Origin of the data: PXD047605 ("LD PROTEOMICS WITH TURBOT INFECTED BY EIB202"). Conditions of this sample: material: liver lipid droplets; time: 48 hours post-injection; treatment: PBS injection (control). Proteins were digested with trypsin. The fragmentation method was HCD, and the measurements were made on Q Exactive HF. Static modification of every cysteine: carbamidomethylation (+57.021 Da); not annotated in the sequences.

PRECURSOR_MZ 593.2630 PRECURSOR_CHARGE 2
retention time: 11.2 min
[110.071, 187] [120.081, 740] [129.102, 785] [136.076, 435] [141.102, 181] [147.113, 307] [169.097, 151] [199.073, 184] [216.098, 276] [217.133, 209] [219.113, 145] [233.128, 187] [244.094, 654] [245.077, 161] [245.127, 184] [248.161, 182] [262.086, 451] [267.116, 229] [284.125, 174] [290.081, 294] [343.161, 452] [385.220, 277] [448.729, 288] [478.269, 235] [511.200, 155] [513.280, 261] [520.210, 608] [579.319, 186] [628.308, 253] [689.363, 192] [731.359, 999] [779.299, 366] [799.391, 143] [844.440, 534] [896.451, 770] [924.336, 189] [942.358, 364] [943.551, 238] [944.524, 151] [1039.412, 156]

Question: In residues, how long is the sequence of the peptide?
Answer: Its length is 10 residues.

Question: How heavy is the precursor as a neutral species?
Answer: Taking the proton mass 1.00728 off the m/z and then multiplying by 2 gives 1184.511 Da.

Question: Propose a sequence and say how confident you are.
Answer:
1) CEPGYTPAYK (confidence 0.90)

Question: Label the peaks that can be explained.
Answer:
129.10: y1-H2O
136.08: imm. Y
147.11: y1
262.09: a2
284.13: int(EPG)
290.08: b2
448.73: y8^2
478.27: y4
579.32: y5
799.39: y7
896.45: y8
1039.41: b9

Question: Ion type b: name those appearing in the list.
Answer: b2 and b9.